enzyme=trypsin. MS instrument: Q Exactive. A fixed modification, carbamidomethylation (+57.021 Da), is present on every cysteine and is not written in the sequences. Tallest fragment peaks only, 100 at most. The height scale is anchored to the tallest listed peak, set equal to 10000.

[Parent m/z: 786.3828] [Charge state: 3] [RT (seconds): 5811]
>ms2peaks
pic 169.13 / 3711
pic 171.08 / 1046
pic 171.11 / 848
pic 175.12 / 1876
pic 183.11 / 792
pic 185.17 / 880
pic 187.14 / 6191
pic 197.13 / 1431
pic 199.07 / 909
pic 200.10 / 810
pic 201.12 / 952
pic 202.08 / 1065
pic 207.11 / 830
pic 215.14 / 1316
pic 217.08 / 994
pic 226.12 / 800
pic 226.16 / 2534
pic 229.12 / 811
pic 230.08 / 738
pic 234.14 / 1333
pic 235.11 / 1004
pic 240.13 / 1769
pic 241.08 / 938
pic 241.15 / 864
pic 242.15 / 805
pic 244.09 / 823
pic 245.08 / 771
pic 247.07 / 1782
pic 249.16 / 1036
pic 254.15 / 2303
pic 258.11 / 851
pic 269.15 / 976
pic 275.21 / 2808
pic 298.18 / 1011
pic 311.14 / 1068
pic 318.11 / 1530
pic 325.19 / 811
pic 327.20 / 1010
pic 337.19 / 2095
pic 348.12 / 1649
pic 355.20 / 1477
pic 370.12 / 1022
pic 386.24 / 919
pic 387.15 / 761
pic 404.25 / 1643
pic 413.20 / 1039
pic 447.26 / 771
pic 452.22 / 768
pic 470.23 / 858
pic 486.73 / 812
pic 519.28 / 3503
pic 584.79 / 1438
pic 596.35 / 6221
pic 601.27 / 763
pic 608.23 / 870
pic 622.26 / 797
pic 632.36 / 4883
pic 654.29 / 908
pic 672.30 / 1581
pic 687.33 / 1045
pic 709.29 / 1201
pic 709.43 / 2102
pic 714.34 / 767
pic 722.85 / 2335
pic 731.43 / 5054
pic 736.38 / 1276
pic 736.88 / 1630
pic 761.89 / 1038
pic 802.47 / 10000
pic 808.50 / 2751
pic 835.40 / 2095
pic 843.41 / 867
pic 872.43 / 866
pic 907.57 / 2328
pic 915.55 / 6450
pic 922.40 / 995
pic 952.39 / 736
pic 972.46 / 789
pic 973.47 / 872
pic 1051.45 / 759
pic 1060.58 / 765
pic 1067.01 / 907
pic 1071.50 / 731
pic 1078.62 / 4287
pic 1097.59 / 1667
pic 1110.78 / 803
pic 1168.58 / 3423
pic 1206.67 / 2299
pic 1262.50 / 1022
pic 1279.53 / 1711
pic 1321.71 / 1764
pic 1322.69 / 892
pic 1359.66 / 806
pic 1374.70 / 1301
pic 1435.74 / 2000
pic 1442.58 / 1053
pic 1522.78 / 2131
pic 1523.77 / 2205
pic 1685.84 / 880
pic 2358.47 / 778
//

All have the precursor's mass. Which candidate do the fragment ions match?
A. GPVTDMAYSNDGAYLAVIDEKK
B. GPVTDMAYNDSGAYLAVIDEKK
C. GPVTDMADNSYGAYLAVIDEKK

It is A, GPVTDMAYSNDGAYLAVIDEKK. Matching the b and y ions to the spectrum gives 22 for A, 20 for B and 18 for C.

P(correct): 0.99
Marked peaks:
mz,ion
802.47,y7
915.55,y8
731.43,y6
632.36,y5
1078.62,y9
169.13,int PV-CO
519.28,y4
275.21,y2
226.16,a3
254.15,b3
1206.67,y11
1523.77,y14 iso1
1522.78,y14
337.19,b4-H2O
1435.74,y13
247.07,int DM
1321.71,y12
1279.53,b13
348.12,int TDM
404.25,y3
672.30,b7
318.11,int DMA
355.20,b4
197.13,int PV
202.08,int SN
1442.58,b14
413.20,int PVTD
761.89,y14++
1262.50,b13-NH3
298.18,int PVT
327.20,a4
235.11,int AY
922.40,b9
217.08,int TD
201.12,int VT
386.24,y3-H2O
199.07,int TD-H2O
654.29,b7-H2O
1685.84,y15
470.23,b5
171.11,int AV
207.11,int AY-CO
244.09,int DGA
229.12,int ID
183.11,int VT-H2O
245.08,int DE
447.26,int YLAV
452.22,b5-H2O
601.27,b6
230.08,int ND